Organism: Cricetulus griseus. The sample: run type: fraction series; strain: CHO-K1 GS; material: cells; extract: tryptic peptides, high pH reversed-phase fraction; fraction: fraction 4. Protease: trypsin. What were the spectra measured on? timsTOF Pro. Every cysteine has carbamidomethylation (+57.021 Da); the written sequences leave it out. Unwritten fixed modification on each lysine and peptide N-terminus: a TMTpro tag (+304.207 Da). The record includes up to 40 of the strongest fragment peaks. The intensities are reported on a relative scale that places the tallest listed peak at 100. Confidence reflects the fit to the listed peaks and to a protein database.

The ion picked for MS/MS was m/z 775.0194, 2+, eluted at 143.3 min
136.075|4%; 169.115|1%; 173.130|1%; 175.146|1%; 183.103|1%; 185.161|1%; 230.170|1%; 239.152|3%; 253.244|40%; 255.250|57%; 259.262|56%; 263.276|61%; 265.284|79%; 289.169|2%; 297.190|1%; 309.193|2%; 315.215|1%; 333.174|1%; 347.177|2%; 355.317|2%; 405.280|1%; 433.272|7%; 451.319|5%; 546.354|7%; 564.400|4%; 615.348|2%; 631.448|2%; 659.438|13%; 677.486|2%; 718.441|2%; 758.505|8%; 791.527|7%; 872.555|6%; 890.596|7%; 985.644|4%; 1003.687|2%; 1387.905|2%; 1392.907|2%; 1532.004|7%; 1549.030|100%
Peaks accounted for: a1 (405.280) | b1 (433.272) | y1 (451.319) | b2 (546.354) | y2 (564.400) | a3 (631.448) | b3 (659.438) | y3 (677.486) | b4 (758.505) | y4 (791.527) | b5 (872.555) | y5 (890.596) | b6 (985.644) | y6 (1003.687) | precursor (1549.030)
Assignment: QLIVNLLK
Match probability: 0.90
PTMs: only the fixed ones
Molecular formula: C60[13C]14H131N13[15N]4O17
Calculated mass: 1548.0260 Da
Error: -1.1 ppm
Cleavages seen: 7 of 7
Measured neutral mass: 1548.024 Da